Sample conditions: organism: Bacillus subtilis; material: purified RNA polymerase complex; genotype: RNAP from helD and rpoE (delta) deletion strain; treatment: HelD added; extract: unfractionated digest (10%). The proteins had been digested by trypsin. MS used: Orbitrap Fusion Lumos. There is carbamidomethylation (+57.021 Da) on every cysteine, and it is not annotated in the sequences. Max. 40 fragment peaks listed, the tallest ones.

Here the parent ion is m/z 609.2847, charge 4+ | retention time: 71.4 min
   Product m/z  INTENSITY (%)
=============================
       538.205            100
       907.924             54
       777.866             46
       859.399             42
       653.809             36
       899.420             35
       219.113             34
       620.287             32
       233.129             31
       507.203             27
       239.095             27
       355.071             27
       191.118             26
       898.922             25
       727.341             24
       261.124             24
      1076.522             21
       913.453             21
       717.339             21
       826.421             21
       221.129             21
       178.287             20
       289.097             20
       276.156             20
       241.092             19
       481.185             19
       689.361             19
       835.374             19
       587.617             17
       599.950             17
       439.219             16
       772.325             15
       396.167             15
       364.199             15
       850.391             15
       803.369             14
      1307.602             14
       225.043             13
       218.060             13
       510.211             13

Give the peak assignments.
{"191.118": "a2", "218.060": "internal GC", "219.113": "b2", "233.129": "internal PY-28", "261.124": "internal PY", "276.156": "y2", "289.097": "internal AGC", "439.219": "y3", "507.203": "b5", "620.287": "b6", "653.809": "y10^2", "689.361": "y5", "717.339": "b7", "727.341": "y11^2", "777.866": "y12^2", "826.421": "y6", "850.391": "y13-18^2", "859.399": "y13^2", "898.922": "y14-18^2", "899.420": "y14-18^2 13C", "907.924": "y14^2", "913.453": "y7", "1076.522": "y8"}

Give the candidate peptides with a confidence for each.
FAAGCLPYTFTEYSHHLYEK
Chance of being right: 99%

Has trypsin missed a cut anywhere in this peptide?
Zero.